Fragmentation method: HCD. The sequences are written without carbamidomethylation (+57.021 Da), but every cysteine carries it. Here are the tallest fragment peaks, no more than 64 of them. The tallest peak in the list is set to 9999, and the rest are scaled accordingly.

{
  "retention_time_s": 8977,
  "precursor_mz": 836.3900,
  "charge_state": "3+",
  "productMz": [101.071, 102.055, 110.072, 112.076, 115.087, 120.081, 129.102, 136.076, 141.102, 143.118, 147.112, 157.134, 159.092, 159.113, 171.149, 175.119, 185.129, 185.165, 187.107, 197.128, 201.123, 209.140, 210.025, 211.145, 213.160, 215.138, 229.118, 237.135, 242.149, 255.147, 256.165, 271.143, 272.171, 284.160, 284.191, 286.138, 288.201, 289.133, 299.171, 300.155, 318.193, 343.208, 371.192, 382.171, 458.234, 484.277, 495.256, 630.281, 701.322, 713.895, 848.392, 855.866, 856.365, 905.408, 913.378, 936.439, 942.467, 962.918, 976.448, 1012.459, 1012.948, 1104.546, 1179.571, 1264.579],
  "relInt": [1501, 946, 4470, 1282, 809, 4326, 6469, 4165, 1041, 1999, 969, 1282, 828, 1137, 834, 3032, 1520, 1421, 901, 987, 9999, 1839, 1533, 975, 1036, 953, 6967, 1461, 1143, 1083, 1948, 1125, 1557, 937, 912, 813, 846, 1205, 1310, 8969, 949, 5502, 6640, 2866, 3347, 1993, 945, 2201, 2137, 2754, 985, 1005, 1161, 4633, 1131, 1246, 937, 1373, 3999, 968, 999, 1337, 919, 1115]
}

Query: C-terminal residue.
R (arginine).

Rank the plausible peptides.
DIAALVVDNGSGMCKAGFAGDDAPR
How sure: very high, 99%
Alternative assignments: none

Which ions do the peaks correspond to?
- 120.081: imm. F
- 157.134: internal IA-CO
- 175.119: y1
- 185.129: internal IA
- 185.165: internal LV-CO
- 201.123: a2
- 213.160: internal LV
- 229.118: b2
- 255.147: y2-NH3
- 256.165: internal IAA
- 272.171: y2
- 289.133: internal CK
- 300.155: b3
- 343.208: y3
- 371.192: b4
- 458.234: y4
- 484.277: b5
- 630.281: y6
- 701.322: y7
- 848.392: y8
- 855.866: y17 2+
- 856.365: y17 2+ 13C
- 905.408: y9
- 913.378: y18 2+
- 962.918: y19 2+
- 976.448: y10
- 1012.459: y20 2+
- 1104.546: y11
- 1264.579: y12

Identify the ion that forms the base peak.
At m/z 201.123 the ion is a2, which denotes the first 2 residues (DI), charge 1+, minus CO.

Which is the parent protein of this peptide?
Actin, cytoplasmic 1 (ACTB, P60709), residues 4 to 28.

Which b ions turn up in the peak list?
b2, b3, b4 and b5.

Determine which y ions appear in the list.
y1, y2, y3, y4, y6, y7, y8, y9, y10, y11, y12, y17, y18, y19 and y20.